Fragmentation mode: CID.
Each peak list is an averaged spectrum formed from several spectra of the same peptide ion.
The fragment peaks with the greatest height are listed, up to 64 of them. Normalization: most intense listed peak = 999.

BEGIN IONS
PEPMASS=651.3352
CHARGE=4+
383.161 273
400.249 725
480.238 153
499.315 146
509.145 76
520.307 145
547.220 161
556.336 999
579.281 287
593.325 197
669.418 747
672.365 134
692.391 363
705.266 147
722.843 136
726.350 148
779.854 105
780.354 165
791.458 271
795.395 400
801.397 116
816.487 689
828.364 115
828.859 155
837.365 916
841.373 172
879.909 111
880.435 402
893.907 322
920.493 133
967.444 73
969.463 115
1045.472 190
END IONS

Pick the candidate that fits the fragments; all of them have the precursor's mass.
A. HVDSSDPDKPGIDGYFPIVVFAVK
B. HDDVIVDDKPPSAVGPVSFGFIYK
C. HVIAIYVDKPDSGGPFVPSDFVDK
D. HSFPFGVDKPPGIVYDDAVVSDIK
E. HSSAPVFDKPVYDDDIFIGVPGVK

Option E, HSSAPVFDKPVYDDDIFIGVPGVK.

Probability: 99%
Peak labels:
mz,ion
556.336,y6+
837.365,b15++
669.418,y7+
400.249,y4+
816.487,y8+
893.907,b16++
579.281,b6+
383.161,b4+
841.373,b8+
780.354,b14++ iso1
828.859,b15-NH3++
726.350,b7+
705.266,internal PVYDDD
499.315,y5+
828.364,b15-H2O++
969.463,b9+
779.854,b14++
509.145,internal YDDD
967.444,b17++